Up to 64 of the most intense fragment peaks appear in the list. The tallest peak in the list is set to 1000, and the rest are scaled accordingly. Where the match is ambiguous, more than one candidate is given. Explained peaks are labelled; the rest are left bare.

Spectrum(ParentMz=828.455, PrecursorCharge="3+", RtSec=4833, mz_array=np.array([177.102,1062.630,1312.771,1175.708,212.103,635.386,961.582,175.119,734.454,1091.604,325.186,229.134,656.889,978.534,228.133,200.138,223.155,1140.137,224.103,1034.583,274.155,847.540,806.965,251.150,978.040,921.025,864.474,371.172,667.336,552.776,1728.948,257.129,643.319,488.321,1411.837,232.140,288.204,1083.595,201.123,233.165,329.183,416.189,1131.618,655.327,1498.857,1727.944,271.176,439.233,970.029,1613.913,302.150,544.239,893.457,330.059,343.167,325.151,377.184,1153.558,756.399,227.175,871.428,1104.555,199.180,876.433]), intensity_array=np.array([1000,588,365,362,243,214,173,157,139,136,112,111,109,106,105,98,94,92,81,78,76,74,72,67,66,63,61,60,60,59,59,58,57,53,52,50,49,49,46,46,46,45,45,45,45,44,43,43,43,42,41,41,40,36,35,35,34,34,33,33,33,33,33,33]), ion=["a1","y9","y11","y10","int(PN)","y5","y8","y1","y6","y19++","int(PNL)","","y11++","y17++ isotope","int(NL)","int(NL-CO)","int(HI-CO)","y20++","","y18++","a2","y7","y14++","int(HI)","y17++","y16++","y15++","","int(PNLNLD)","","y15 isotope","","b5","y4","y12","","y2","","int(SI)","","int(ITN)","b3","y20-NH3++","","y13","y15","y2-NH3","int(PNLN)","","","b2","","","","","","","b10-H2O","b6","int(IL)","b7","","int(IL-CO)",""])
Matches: {"(+57.02)-FPNLNLDNSVHITNLVFSILR": "75%"}
Measured neutral mass: 2482.343 Da

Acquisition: The sample material stems from Escherichia coli. Digestion: trypsin. Note that the data were acquired on Q Exactive with HCD fragmentation.